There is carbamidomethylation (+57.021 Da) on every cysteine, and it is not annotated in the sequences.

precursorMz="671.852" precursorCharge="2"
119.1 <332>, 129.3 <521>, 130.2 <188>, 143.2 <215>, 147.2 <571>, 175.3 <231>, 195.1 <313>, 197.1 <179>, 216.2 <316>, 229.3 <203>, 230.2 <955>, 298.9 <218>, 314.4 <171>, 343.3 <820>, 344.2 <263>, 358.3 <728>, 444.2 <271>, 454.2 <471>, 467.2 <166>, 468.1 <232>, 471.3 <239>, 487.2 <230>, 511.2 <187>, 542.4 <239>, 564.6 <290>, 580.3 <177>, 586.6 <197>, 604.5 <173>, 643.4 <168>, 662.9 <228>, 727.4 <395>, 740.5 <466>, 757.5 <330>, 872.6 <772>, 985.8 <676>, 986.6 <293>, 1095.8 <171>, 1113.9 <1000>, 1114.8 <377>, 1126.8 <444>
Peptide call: TQQLDQSAQPVK
Estimated confidence: confident, 99%
PTMs: none
Monoisotopic mass: 1341.6888 Da
Protein's organism: Deinococcus radiodurans
Order taken from the database: T1-Q2, Q6-S7, A8-Q9, P10-V11
Peak annotations: 147.2 (y1 +K) | 343.3 (y3 +PV) | 542.4 (y5 +AQ) | 757.5 (y7 +QS) | 872.6 (y8 +D) | 985.8 (y9 +L) | 1113.9 (y10 +Q) | 230.2 (b2 +TQ) | 358.3 (b3 +Q) | 229.3 (y2-NH3) | 471.3 (y4 or b4) | 662.9 (parent-H2O^2+) | 986.6 (y9 isotope) | 1114.8 (y10 isotope)

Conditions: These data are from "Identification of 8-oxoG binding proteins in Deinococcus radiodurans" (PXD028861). Species sampled: Deinococcus radiodurans R1 = ATCC 13939 = DSM 20539. Experimental condition: strain: R1 (ATCC 13939); material: whole-cell lysate; genotype: wild type; treatment: 8-oxoG-modified RNA bait; medium: TGY; time: harvested at OD600 0.8; extract: RNA affinity pull-down eluate. Cleavage enzyme: trypsin. The peptide ions were fragmented by HCD. MS2 resolution: low (0.5 m/z tolerance).